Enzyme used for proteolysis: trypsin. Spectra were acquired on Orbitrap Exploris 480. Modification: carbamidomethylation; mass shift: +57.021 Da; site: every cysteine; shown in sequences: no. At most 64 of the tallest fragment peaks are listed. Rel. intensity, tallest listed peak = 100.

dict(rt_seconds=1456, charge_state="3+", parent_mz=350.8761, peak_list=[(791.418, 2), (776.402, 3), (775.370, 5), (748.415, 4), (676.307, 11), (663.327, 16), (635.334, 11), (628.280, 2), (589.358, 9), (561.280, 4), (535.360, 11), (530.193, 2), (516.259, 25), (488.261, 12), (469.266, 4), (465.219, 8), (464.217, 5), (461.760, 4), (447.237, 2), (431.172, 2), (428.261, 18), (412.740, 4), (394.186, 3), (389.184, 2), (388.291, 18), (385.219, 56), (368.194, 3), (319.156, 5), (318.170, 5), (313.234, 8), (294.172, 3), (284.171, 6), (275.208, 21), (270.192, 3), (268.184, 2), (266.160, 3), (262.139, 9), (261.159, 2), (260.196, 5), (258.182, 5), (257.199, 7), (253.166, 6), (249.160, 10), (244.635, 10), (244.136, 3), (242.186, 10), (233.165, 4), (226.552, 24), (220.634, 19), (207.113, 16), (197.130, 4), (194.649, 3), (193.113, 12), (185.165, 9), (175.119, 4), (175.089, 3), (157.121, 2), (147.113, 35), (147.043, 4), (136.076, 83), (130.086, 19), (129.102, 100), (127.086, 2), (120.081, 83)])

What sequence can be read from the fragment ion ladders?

The precursor's neutral mass is 1049.606 Da, given m/z 350.8761 and charge 3+.

y ladder, starting at 19.018 for water plus a proton, read from the C-terminus:
y1 147.113: +128.095 = K
y2 275.208: +128.095 = K
y3 388.291: +113.083 = L/I
y4 535.360: +147.069 = F
From the last y ion up to MH+: 515.25 = an unread stretch

Take a proton (1.007) as the start and read the b series from the N-terminus:
b2 270.192: +269.185 = a gap, perhaps L/I + R
b3 385.219: +115.027 = D
b4 516.259: +131.040 = M
b5 663.327: +147.068 = F
Interval from the last b ion to the full peptide (MH+ less H2O): 369.28 = an unread stretch

The steps fix [269.185 Da]DMFLKK, where a mass stands for residues that they leave open. L stands for leucine or isoleucine, which have the same mass.

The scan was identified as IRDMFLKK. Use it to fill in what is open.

269.185 Da is IR, whose residues add up to 269.185.
The whole peptide comes to 1049.606 Da, against 1049.606 measured.

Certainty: firm, 99%
What each peak is: 120.081 Imm-F; 127.086 b2-NH3^2; 129.102 y1-H2O; 130.086 y1-NH3; 147.113 y1; 193.113 b3^2; 194.649 y3^2; 233.165 internal-FL-CO; 242.186 internal-LK; 253.166 b2-NH3; 257.199 y2-H2O; 258.182 y2-NH3; 261.159 internal-FL; 268.184 y4^2; 270.192 b2; 275.208 y2; 368.194 b3-NH3; 385.219 b3; 388.291 y3; 469.266 y7^2; 488.261 a4; 516.259 b4; 535.360 y4; 635.334 a5; 663.327 b5